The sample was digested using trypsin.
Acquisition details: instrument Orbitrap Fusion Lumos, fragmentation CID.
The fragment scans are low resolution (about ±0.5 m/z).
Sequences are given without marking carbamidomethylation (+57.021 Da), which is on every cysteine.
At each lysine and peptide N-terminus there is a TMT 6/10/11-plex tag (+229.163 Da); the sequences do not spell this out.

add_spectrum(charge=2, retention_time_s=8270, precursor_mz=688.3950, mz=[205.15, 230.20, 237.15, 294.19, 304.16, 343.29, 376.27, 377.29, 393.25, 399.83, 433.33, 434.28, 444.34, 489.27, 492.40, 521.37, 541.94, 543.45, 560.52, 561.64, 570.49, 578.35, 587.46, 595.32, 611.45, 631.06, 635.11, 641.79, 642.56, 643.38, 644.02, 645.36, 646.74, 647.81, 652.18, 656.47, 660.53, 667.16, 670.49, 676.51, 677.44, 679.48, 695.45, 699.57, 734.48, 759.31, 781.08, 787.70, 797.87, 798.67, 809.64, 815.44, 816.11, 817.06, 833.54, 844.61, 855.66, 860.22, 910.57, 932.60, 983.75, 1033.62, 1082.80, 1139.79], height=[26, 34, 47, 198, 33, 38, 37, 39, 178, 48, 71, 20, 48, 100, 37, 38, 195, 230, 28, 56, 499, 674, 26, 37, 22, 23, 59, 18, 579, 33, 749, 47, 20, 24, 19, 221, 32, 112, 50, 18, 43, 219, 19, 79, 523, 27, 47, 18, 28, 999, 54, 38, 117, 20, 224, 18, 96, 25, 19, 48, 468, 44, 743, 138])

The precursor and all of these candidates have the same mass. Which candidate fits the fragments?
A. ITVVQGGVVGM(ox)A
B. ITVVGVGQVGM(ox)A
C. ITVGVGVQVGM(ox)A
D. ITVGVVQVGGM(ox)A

The answer is B. Matched b and y ions by option: 15 for A, 20 for B, 16 for C and 14 for D.

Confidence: confident
What each peak is:
798.67	b6+
1082.80	b9+
578.35	y6+
642.56	b4+
734.48	y8+
983.75	b8+
543.45	b3+
833.54	y9+
679.48	prec-H2O++
294.19	y3+
393.25	y4+
1139.79	b10+
855.66	b7+
699.57	b5+
932.60	y10+
444.34	b2+
237.15	y2+
1033.62	y11+
677.44	y7+
521.37	y5+
343.29	b1+
376.27	y4-NH3+
643.38	b4+ iso1